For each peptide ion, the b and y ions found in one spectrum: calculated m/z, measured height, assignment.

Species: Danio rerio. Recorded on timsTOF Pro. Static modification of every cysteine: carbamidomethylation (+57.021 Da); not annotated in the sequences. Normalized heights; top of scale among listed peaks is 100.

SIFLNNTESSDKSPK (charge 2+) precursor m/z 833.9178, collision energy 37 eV
201.123 22 = b2
244.166 23 = y2
331.198 72 = y3
348.192 100 = b3
459.293 18 = y4
461.276 27 = b4
575.319 65 = b5
661.352 43 = y6
689.362 22 = b6
748.384 44 = y7
790.409 33 = b7
877.426 37 = y8
978.474 46 = y9
1092.517 26 = y10
1093.516 20 = b10
1206.560 35 = y11
1208.543 16 = b11
1319.644 31 = y12
1466.712 9 = y13

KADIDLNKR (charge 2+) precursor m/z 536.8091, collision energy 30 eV
200.139 6 = b2
303.214 18 = y2
315.166 29 = b3
417.257 44 = y3
428.250 28 = b4
530.341 100 = y4
543.277 48 = b5
645.368 96 = y5
758.452 66 = y6
770.404 24 = b7
873.479 48 = y7
898.499 6 = b8
944.516 54 = y8

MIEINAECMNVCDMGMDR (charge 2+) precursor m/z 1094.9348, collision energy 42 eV
290.146 50 = y2
374.174 58 = b3
478.208 17 = y4
487.258 57 = b4
601.301 60 = b5
609.248 9 = y5
672.339 37 = b6
724.275 16 = y6
884.306 100 = y7
983.374 24 = y8
1092.452 19 = b9
1097.417 10 = y9
1228.458 11 = y10
1388.488 31 = y11

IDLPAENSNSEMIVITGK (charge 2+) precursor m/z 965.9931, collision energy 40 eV
229.118 28 = b2
305.182 56 = y3
342.202 12 = b3
418.266 100 = y4
439.255 19 = b4
510.292 29 = b5
517.334 94 = y5
630.419 6 = y6
639.335 21 = b6
753.378 28 = b7
761.459 11 = y7
840.410 26 = b8
890.502 10 = y8
977.534 22 = y9
1091.577 12 = y10
1178.609 30 = y11
1292.651 5 = y12
1421.694 8 = y13

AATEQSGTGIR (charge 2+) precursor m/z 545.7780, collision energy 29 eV
345.224 64 = y3
373.172 77 = b4
446.272 14 = y4
503.294 92 = y5
590.326 100 = y6
718.384 45 = y7
847.427 31 = y8
948.474 21 = y9

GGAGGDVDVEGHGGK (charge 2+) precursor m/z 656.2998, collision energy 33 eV
261.156 45 = y3
300.130 39 = b5
398.215 70 = y4
415.157 68 = b6
455.236 44 = y5
514.226 40 = b7
584.279 100 = y6
629.253 49 = b8
683.347 48 = y7
728.321 9 = b9
798.374 37 = y8
897.442 45 = y9
1012.469 11 = y10
1069.491 11 = y11

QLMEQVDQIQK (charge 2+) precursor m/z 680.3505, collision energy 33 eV
242.150 27 = b2
275.171 28 = y2
373.190 42 = b3
388.255 81 = y3
502.233 44 = b4
516.314 65 = y4
630.292 24 = b5
631.341 100 = y5
729.360 28 = b6
730.409 67 = y6
844.387 59 = b7
858.468 11 = y7
987.511 57 = y8
1118.551 30 = y9

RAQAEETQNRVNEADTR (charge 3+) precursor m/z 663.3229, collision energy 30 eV
276.167 63 = y2
391.194 18 = y3
427.241 18 = b4
457.720 22 = b8^2+
462.231 11 = y4
556.284 18 = b5
591.273 13 = y5
592.792 18 = b10^2+
601.797 8 = y10^2+
642.326 10 = b11^2+
652.321 19 = y11^2+
685.326 36 = b6
705.316 3 = y6
716.842 4 = y12^2+
763.869 19 = b13^2+
786.374 26 = b7
799.388 17 = b14^2+
804.385 16 = y7
856.901 100 = b15^2+
880.912 11 = y15^2+
907.425 20 = b16^2+
914.433 4 = b8
916.430 20 = y16^2+
1028.476 13 = b9

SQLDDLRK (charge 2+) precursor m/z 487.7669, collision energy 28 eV
216.098 6 = b2
303.214 5 = y2
329.182 10 = b3
416.298 100 = y3
444.209 8 = b4
531.325 59 = y4
646.352 18 = y5
759.436 35 = y6
828.421 9 = b7
887.495 5 = y7